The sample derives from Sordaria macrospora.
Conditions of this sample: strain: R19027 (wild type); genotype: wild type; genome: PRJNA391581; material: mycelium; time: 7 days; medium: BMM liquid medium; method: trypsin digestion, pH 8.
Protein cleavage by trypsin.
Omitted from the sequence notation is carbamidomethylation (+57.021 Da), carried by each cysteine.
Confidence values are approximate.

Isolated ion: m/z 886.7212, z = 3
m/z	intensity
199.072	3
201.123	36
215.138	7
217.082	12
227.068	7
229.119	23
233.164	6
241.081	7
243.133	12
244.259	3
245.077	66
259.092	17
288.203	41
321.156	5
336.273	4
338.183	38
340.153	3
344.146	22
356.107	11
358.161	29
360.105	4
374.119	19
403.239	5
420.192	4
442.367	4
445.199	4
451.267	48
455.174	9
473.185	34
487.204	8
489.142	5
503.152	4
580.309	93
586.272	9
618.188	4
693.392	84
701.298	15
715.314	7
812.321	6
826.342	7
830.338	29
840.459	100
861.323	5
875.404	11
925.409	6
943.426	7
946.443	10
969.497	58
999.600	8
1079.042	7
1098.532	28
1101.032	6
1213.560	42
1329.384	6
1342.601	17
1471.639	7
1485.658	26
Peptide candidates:
1. DLDELDELEDEEDEEFLEIYR - 99%
Elemental formula: C114H168N24O49 | Calculated monoisotopic mass: 2657.1392 Da | Mass error: +1.0 ppm | Observed mass: 2657.142 Da | Stretches of unproven order: D1-L2, E9-D10, Y20-R21
Assignments: 201.123 a_2 | 215.138 internal-EL-CO | 217.082 internal-DE-CO | 227.068 internal-DE-H2O | 229.119 b_2 | 241.081 internal-EE-H2O | 243.133 internal-EL | 245.077 internal-DE | 259.092 internal-EE | 321.156 y_2-NH3 | 338.183 y_2 | 344.146 b_3 | 356.107 internal-EDE-H2O | 358.161 internal-LDE | 374.119 internal-EDE | 451.267 y_3 | 455.174 b_4-H2O | 473.185 b_4 | 487.204 internal-ELDE | 489.142 internal-DEED | 580.309 y_4 | 586.272 b_5 | 693.392 y_5 | 701.298 b_6 | 812.321 b_7-H2O | 830.338 b_7 | 840.459 y_6 | 925.409 b_8-H2O | 943.426 b_8 | 969.497 y_7 | 1098.532 y_8 | 1213.560 y_9 | 1342.601 y_10 | 1471.639 y_11